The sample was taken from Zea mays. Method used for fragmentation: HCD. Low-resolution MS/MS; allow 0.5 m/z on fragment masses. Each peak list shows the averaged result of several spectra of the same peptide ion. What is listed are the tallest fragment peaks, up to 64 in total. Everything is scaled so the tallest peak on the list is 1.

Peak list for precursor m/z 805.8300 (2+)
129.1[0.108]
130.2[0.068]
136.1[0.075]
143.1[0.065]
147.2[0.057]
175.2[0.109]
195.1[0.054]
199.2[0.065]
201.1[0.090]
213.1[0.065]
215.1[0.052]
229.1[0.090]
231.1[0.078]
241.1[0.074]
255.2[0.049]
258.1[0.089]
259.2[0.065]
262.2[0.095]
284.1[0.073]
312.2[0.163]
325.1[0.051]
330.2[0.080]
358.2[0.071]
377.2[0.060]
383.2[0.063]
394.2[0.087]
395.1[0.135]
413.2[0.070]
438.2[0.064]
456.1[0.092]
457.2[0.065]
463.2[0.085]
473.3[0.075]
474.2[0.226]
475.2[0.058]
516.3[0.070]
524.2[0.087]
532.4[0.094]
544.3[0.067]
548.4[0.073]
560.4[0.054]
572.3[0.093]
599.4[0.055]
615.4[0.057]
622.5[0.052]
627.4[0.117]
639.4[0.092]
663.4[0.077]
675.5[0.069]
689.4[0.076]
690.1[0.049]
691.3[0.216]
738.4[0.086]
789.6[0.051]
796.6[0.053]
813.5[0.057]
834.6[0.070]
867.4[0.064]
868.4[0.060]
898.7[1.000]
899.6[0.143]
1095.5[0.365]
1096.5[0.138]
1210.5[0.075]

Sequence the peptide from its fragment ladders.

The precursor is at m/z 805.8300, its charge is 2+, and its neutral mass is 1609.645 Da.

y series from the C-terminal end, starting value H2O + H+ (19.018):
y1 147.2: +128.2 = K/Q
y2 262.2: +115.0 = D
y3 377.2: +115.0 = D
y4 524.2: +147.0 = F
y5 639.4: +115.2 = D
y6 738.4: +99.0 = V
y7 867.4: +129.0 = E
y9 1095.5: +228.1 = a gap consistent with D + L/I, or E + V, or M + P, or N + N
y10 1210.5: +115.0 = D
From the last y ion up to MH+: 400.2 = an unresolved gap

The b series goes from the N-terminus, and its starting value is a proton (1.007):
b2 259.2: +258.2 = perhaps E + E
b3 330.2: +71.0 = A
b? 516.3: +186.1 = a gap consistent with W, or A + D, or E + G, or S + V

Between the cleavages of b 330.2 and y 1210.5, by the precursor mass: 71.0 = A

That gives {258.2}AAD{228.1}EVDFDD(K/Q); these steps do not settle the rest.

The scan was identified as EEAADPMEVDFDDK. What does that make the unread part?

EE weighs 258.085, for the gap of 258.2.
PM weighs 228.093, for the gap of 228.1.
Whole peptide: calculated 1609.645 Da, measured 1609.645.

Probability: 0.99
Fragment ions:
- 129.1: y1-H2O
- 147.2: y1
- 231.1: a2
- 241.1: b2-H2O
- 259.2: b2
- 262.2: y2
- 312.2: b3-H2O
- 330.2: b3
- 377.2: y3
- 383.2: b4-H2O
- 516.3: b5
- 524.2: y4
- 548.4: y9++
- 639.4: y5
- 738.4: y6
- 867.4: y7
- 1095.5: y9
- 1096.5: y9 isotope
- 1210.5: y10